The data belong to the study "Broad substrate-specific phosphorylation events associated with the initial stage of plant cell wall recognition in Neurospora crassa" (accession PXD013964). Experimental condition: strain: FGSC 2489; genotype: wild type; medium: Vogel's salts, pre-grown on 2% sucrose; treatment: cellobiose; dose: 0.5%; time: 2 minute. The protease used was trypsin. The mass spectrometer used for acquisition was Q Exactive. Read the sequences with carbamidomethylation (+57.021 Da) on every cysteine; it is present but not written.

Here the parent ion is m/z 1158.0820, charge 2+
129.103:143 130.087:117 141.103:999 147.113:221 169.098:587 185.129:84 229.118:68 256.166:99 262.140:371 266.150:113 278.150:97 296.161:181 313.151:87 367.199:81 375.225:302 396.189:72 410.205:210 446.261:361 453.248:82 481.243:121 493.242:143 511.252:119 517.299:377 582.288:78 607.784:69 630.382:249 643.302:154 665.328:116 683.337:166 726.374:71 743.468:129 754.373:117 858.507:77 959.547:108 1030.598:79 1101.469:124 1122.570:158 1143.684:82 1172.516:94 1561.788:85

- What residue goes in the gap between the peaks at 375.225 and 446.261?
  Between the peaks lies a gap of 71.036, matching alanine (A), for which the residue mass is 71.037.

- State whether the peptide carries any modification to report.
  Nope.

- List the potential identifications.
  APPTNTTASSEDLATDILAALDK
Estimated confidence: high

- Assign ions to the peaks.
  y1-18 at 129.10, y1-17 at 130.09, a2 at 141.10, y1 at 147.11, b2 at 169.10, int LA at 185.13, int DL at 229.12, int LAA at 256.17, y2 at 262.14, b3 at 266.15, int PPT-18 at 278.15, int PPT at 296.16, int PTN at 313.15, b4 at 367.20, y3 at 375.23, int PPTN at 410.21, y4 at 446.26, a5 at 453.25, b5 at 481.24, int PPTNT at 511.25, y5 at 517.30, b6 at 582.29, y6 at 630.38, b7-18 at 665.33, b7 at 683.34, y7 at 743.47, b8 at 754.37, y8 at 858.51, y9 at 959.55, y22^2+ at 1122.57, b12 at 1172.52, y15 at 1561.79

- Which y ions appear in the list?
  y1, y2, y3, y4, y5, y6, y7, y8, y9, y15 and y22.

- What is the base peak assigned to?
  m/z: 141.103 | Ion: a2 | Description: the first 2 residues (AP), charge 1+, minus CO

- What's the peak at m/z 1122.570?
  That's y22^2+ at m/z 1122.570, in other words the last 22 residues (PPTNTTASSEDLATDILAALDK), charge 2+.